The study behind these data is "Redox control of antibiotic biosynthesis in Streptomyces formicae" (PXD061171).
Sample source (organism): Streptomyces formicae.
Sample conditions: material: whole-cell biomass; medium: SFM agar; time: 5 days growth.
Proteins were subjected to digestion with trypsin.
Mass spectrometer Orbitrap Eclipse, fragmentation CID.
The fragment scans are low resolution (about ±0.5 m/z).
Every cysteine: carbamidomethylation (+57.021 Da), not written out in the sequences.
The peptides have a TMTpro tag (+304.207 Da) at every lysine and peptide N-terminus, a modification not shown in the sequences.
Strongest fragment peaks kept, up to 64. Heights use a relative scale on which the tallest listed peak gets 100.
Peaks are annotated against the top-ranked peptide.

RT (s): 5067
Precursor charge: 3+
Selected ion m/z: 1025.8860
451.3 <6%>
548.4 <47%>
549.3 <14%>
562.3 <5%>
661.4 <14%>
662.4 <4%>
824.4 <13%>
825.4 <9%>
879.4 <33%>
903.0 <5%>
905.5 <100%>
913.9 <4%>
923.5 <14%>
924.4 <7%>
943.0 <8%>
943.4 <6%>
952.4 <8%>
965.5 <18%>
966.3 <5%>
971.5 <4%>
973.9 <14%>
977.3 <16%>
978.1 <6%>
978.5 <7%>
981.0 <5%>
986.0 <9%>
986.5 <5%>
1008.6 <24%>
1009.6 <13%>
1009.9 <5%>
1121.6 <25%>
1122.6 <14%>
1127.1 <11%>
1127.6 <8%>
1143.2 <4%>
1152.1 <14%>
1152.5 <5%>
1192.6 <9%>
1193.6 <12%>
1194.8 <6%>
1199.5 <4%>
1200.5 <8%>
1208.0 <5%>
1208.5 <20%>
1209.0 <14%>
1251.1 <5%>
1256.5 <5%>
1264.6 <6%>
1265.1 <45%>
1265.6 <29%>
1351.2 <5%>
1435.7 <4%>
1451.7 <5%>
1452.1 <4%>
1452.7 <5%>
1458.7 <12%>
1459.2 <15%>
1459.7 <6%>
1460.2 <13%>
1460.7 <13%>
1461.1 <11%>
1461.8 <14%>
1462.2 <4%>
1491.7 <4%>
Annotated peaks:
451.3,y1
548.4,y2
661.4,y3
1008.6,y6
1193.6,y8
913.9,y14²⁺
1127.1,y19²⁺
562.3,b3
824.4,b5
923.5,b6
1121.6,b8
1192.6,b9
1152.1,b20²⁺
1208.5,b21²⁺
1265.1,b22²⁺
549.3,y2 13C
662.4,y3 13C
825.4,b5 13C
924.4,b6 13C
1009.6,y6 13C
1122.6,b8 13C
Putative peptide: AGEFDVVVAGGQESMTNAPHLLPK
Probability correct: 0.99
PTMs: only the fixed ones | Formula: C124[13C]14H221N31[15N]4O41S | Calculated mass: 3074.6356 Da | Precursor mass error: +0.2 ppm | Matched intensity: 41% | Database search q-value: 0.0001 | Residues whose order the peaks leave open: A1-E3, F4-D5, G11-T16, N17-A18, P19-H20